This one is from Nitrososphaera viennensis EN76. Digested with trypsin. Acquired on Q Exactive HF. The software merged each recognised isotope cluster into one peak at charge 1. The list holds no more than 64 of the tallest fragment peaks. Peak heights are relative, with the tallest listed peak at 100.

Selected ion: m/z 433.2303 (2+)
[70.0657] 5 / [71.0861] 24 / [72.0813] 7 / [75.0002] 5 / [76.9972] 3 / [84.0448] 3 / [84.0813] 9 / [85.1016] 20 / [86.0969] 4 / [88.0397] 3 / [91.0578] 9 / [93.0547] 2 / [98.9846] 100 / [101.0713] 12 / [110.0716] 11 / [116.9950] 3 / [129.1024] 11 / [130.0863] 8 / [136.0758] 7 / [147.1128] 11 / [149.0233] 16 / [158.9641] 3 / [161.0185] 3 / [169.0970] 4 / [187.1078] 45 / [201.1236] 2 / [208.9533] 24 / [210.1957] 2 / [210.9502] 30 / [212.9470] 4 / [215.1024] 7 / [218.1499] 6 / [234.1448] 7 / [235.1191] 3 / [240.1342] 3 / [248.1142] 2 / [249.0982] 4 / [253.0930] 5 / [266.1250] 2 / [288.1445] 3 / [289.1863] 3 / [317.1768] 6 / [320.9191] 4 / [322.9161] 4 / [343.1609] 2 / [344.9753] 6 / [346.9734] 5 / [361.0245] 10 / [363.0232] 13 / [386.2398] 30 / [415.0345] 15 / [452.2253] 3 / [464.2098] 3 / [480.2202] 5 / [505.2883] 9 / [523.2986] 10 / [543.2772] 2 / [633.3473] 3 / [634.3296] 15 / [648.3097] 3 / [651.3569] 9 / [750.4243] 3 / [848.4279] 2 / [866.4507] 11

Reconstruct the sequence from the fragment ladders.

Precursor at m/z 433.2303 and 2+, hence neutral mass 864.446 Da.

y ladder (C-terminus first), start = water + proton (19.018):
y1 147.1128: +128.0950 = K
y2 218.1499: +71.0371 = A
y3 289.1863: +71.0364 = A
y4 386.2398: +97.0535 = P
y5 523.2986: +137.0588 = H
y6 651.3569: +128.0583 = Q
y7 750.4243: +99.0674 = V
End of the y ladder to MH+: 115.03 = D

Reading from the N-terminal end, the b series starts at a proton (1.007):
b2 215.1024: +214.0951 = possibly D + V (order not shown)
b3 343.1609: +128.0585 = Q
b4 480.2202: +137.0593 = H
b6 648.3097: +168.0895 = possibly A + P (order not shown)
Between the last b ion and the whole peptide (MH+ - H2O): 199.13 = possibly A + K (order not shown)

The peptide comes out as DVQHPAAK, calculated mass 864.445 Da.

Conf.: 99%
What each peak is: imm(P) (70.07) | imm(V) (72.08) | imm(Q-NH3) (84.04) | imm(K-NH3) (84.08) | a(1) (88.04) | imm(Q) (101.07) | imm(H) (110.07) | y(1)-H2O (129.10) | y(1)-NH3 (130.09) | y(1) (147.11) | a(2) (187.11) | y(2)-NH3 (201.12) | b(2) (215.10) | y(2) (218.15) | int(PAA) (240.13) | y(3) (289.19) | b(3) (343.16) | y(4) (386.24) | a(4) (452.23) | b(4) (480.22) | y(5) (523.30) | y(6)-NH3 (634.33) | b(6) (648.31) | y(6) (651.36) | y(7) (750.42)